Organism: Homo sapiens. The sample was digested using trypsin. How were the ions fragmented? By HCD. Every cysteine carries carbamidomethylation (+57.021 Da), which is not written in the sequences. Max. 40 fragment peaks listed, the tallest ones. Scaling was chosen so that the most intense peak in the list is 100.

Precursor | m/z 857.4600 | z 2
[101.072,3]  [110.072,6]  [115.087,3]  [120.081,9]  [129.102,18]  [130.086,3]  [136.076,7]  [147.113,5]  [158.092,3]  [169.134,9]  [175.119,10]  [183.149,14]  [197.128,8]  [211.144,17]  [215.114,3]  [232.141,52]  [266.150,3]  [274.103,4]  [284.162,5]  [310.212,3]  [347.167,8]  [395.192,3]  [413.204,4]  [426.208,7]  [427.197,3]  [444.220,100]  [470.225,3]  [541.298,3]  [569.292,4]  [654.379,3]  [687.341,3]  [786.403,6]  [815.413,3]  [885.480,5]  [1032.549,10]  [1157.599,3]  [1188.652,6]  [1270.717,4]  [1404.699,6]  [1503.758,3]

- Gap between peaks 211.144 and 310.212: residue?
  The peaks are 99.068 apart, matching valine (V) with residue mass 99.068.

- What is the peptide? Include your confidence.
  {"LPVSEGVFVVKDPN[Deamidated]GR": "secure, 99%"}

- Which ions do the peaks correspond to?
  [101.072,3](unassigned)  [110.072,6](unassigned)  [115.087,3](unassigned)  [120.081,9](imm F)  [129.102,18](unassigned)  [130.086,3](unassigned)  [136.076,7](unassigned)  [147.113,5](unassigned)  [158.092,3](y1-NH3)  [169.134,9](int PV-CO)  [175.119,10](y1)  [183.149,14](a2)  [197.128,8](int PV)  [211.144,17](b2)  [215.114,3](y2-NH3)  [232.141,52](y2)  [266.150,3](int PVS-H2O)  [274.103,4](int SEG)  [284.162,5](int PVS)  [310.212,3](b3)  [347.167,8](y3)  [395.192,3](unassigned)  [413.204,4](int PVSE)  [426.208,7](y4-H2O)  [427.197,3](y4-NH3)  [444.220,100](y4)  [470.225,3](int PVSEG)  [541.298,3](unassigned)  [569.292,4](int PVSEGV)  [654.379,3](unassigned)  [687.341,3](y6)  [786.403,6](y7)  [815.413,3](unassigned)  [885.480,5](y8)  [1032.549,10](y9)  [1157.599,3](unassigned)  [1188.652,6](unassigned)  [1270.717,4](unassigned)  [1404.699,6](y13)  [1503.758,3](unassigned)